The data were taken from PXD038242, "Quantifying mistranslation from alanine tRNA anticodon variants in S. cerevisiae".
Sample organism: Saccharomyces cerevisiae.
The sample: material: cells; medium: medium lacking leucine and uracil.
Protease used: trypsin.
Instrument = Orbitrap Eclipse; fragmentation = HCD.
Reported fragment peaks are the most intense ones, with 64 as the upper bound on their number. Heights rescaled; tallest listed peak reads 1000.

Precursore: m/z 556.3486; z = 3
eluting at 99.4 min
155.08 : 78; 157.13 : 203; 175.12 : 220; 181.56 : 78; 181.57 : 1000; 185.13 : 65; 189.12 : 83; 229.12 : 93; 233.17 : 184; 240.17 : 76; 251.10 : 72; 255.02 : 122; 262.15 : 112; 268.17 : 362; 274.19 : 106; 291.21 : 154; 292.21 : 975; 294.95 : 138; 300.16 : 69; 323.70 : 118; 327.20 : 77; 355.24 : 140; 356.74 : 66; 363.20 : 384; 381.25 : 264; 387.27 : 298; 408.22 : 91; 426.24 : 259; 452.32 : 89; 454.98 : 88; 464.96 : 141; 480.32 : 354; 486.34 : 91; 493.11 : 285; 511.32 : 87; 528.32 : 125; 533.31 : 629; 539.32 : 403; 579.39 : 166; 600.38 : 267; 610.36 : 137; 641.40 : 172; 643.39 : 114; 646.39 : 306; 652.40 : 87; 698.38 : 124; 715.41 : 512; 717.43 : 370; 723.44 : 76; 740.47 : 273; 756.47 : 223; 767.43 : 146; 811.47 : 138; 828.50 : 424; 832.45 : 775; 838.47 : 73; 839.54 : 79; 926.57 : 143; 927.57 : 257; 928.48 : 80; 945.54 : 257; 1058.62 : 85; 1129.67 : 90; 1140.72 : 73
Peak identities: 175.12 y1 +R, 274.19 y2 +V, 387.27 y3 +I, 486.34 y4 +V, 600.38 y5 +N, 715.41 y6 +D, 828.50 y7 +L, 927.57 y8 +V, 528.32 b4, 641.40 b5 +L, 740.47 b6 +V, 839.54 b7 +V, 698.38 y6-NH3, 811.47 y7-NH3, 723.44 b6-NH3, 233.17 a2, 327.20 int NVI, 381.25 int PK(ac)L, 480.32 int PK(ac)LV, 579.39 int PK(ac)LVV
Top candidate: LFPK(ac)LVVLDNVIVR
Conf.: 90%
Not ruled out: (ac)-LFPKLVVLDNVIVR (prob. 10%)
PTMs: acetylation on K4 | Precursor mass error: +3.5 ppm | Explained intensity: 31% | Bond coverage: 10 of 13 | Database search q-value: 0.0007 | Protein's organism: Saccharomyces cerevisiae | Neutral mass: 1666.024 Da | Stretches of unproven order: L1-K4